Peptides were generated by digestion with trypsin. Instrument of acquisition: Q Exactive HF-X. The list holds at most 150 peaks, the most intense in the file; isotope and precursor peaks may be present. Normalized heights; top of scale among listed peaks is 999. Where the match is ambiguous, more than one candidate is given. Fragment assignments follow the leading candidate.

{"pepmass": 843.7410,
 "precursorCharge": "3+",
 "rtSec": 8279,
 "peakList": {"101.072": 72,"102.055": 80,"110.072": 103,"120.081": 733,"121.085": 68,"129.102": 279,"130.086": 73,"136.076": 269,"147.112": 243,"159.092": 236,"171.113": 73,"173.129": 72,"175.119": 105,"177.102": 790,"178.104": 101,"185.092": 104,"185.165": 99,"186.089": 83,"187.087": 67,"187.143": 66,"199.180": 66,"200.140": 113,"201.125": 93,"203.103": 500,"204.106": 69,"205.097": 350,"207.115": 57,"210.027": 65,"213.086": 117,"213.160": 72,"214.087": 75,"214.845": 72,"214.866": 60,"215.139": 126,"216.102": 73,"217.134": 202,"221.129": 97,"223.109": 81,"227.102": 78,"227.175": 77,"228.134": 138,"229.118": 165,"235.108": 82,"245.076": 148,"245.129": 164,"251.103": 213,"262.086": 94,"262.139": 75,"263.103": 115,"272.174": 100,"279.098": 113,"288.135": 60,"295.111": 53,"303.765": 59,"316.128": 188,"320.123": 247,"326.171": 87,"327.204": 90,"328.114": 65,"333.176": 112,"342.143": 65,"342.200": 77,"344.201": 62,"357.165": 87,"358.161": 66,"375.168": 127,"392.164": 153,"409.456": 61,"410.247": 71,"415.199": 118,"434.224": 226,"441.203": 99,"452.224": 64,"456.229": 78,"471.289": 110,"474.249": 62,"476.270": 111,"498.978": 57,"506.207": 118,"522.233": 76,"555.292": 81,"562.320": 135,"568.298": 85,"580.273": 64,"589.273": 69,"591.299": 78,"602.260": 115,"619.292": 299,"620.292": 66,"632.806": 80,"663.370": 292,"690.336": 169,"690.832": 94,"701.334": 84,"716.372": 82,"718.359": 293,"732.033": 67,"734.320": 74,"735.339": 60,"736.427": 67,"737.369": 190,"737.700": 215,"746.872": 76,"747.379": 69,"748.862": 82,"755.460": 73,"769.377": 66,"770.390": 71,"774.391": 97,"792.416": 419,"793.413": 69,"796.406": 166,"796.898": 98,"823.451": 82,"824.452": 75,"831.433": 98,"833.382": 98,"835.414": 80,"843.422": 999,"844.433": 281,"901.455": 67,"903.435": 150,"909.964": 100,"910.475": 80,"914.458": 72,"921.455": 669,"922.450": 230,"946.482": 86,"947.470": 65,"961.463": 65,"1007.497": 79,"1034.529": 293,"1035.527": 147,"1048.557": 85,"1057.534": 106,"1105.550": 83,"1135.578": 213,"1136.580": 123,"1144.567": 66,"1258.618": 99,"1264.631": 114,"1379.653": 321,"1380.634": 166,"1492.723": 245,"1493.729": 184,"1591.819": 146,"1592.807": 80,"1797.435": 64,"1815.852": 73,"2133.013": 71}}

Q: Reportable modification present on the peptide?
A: Yes, it bears oxidation on M6.

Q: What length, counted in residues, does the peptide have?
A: Residue count: 22.

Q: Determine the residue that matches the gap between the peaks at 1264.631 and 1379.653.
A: The residue mass of aspartate (D) is 115.027, which matches the gap of 115.022.

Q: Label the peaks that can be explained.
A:
- E immonium, 102.055
- F immonium, 120.081
- F immonium M+1, 121.085
- y1-H2O, 129.102
- y1-NH3, 130.086
- y1, 147.112
- a2, 177.102
- a2 M+1, 178.104
- int. DP-CO, 185.092
- int. LV-CO, 185.165
- b2-H2O, 187.087
- int. TI-CO, 187.143
- int. NL-CO, 200.140
- int. ID-CO, 201.125
- b2, 205.097
- int. DP, 213.086
- int. LV, 213.160
- int. TI, 215.139
- int. PF-CO, 217.134
- int. NL, 228.134
- int. ID, 229.118
- int. FD-CO, 235.108
- int. DE, 245.076
- int. PF, 245.129
- int. M[Oxidation]N, 262.086
- int. FD, 263.103
- int. FM[Oxidation], 295.111
- b3, 320.123
- int. NLV, 327.204
- y3, 333.176
- int. IDE, 358.161
- int. M[Oxidation]NL, 375.168
- int. PFM[Oxidation], 392.164
- y4, 434.224
- y8-H2O(2+), 452.224
- int. PFM[Oxidation]N, 506.207
- y5, 562.320
- y10(2+), 568.298
- int. PFM[Oxidation]NL, 619.292
- int. PFM[Oxidation]NL M+1, 620.292
- y11(2+), 632.806
- y6, 663.370
- y12(2+), 690.336
- y12(2+) M+1, 690.832
- int. PFM[Oxidation]NLV, 718.359
- y19(3+), 737.369
- y19(3+) M+1, 737.700
- y13(2+), 746.872
- y13(2+) M+1, 747.379
- y7-H2O, 774.391
- y7, 792.416
- y7 M+1, 793.413
- y14(2+), 796.406
- y16-NH3(2+), 901.455
- y8-H2O, 903.435
- y16(2+), 909.964
- y8, 921.455
- y9, 1034.529
- y9 M+1, 1035.527
- y19(2+), 1105.550
- y10, 1135.578
- y10 M+1, 1136.580
- y11, 1264.631
- y12, 1379.653
- y13, 1492.723
- y13 M+1, 1493.729
- y14, 1591.819

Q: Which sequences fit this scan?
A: GFDPFM[Oxidation]NLVIDETIEETKTGEK
ID confidence: 0.99